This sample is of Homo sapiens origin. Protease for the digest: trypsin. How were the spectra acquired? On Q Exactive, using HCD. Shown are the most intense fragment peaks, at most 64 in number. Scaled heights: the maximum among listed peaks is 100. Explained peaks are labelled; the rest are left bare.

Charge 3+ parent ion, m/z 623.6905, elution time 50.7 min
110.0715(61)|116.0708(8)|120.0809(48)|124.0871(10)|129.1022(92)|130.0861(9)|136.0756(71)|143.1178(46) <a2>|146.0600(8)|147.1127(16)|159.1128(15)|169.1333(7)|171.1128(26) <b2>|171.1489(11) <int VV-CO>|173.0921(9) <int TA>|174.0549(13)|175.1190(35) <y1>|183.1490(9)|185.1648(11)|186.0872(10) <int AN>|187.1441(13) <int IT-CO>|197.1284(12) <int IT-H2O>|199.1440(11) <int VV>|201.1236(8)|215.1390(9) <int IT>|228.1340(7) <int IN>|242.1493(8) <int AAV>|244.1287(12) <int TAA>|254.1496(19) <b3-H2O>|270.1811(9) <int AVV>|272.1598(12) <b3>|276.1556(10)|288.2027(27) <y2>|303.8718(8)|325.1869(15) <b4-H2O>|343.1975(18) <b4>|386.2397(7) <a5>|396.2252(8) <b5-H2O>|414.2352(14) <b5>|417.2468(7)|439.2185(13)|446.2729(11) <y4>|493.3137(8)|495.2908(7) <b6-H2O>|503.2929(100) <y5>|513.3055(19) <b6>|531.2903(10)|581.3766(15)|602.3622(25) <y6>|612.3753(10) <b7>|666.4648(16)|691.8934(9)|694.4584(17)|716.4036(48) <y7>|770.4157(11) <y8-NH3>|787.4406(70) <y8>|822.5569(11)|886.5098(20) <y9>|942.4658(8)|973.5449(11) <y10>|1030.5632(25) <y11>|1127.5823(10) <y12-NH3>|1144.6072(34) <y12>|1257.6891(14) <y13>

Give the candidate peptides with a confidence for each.
GITAAVVINGSVANVGGTLR, probability 99%

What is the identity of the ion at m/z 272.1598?
m/z 272.1598 is identified as b3, representing the first 3 residues (GIT), charge 1+.

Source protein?
Acyl-coenzyme A thioesterase 1 (ACOT1, Q86TX2), residues 247 to 266.

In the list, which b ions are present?
b2, b3, b4, b5, b6 and b7.

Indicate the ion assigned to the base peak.
m/z 503.2929 corresponds to y5, i.e. the last 5 residues (GGTLR), charge 1+.